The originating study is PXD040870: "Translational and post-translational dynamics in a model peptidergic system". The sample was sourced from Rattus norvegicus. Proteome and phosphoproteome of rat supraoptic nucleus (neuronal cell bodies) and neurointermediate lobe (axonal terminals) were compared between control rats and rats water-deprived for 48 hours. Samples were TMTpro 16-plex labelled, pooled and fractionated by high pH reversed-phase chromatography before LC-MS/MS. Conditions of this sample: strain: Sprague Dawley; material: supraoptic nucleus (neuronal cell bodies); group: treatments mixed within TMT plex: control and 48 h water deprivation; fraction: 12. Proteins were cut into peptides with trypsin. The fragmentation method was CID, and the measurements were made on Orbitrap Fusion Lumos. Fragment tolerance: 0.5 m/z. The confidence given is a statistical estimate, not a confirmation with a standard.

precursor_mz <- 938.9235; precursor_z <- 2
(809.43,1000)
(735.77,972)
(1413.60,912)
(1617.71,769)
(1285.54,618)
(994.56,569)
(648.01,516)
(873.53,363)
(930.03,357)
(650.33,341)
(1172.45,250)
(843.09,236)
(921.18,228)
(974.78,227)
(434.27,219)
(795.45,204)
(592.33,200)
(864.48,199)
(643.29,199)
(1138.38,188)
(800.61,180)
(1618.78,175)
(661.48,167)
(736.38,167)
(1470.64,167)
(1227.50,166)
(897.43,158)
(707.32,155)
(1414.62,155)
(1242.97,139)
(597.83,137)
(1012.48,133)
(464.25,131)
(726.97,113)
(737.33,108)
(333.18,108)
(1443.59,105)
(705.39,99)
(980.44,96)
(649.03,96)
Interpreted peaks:
434.27: b1
464.25: y4
592.33: y5
650.33: b3
705.39: y6
737.33: b4
897.43: b5
930.03: p-H2O++
980.44: y8
1012.48: b6
1172.45: b7
1227.50: y10
1285.54: b8
1413.60: b9
1414.62: b9 13C
1443.59: y12
1470.64: b10
1617.71: b11
1618.78: b11 13C
Proposed peptide: [TMTpro]-ESESC[Carbamidomethyl]DC[Carbamidomethyl]LQGFQL
Assignment confidence: 0.75
Competing matches: [TMTpro]-ESESC[Carbamidomethyl]DC[Carbamidomethyl]LQGFQI (prob. 0.25)
I/L variants: identical fragment masses.
Precursor neutral mass: 1875.832 Da